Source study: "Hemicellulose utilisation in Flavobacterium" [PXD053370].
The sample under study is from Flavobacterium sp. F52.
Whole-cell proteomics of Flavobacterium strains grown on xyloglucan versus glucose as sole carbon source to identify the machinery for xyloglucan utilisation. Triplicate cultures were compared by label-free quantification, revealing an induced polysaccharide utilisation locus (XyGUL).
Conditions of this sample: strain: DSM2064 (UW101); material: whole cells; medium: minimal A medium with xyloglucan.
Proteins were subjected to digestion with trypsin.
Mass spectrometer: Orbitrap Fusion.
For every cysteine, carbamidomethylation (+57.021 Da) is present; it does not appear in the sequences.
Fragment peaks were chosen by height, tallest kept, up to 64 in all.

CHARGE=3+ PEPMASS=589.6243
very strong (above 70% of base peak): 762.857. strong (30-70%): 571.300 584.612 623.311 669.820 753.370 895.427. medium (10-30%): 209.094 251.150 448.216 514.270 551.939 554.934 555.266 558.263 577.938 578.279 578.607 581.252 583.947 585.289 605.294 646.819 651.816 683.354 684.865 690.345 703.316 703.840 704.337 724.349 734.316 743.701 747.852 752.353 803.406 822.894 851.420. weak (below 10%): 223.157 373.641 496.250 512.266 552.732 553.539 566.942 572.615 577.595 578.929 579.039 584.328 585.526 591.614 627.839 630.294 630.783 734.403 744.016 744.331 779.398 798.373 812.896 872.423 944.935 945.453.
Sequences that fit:
1. NKWEADKPDDFFVR, 0.90
Elemental formula: C81H115N21O24
Monoisotopic mass: 1765.8424 Da
Precursor error: +4.9 ppm
Bond coverage: 7 of 13
Fragment ions: 683.354 = y5, 798.373 = y6 +D, 895.427 = y7 +P, 448.216 = y7^2, 512.266 = y8^2 +K, 605.294 = y10^2 +AD, 669.820 = y11^2 +E, 762.857 = y12^2 +W, 558.263 = b4, 744.331 = b6 +AD, 872.423 = b7 +K, 583.947 = prec-NH3^3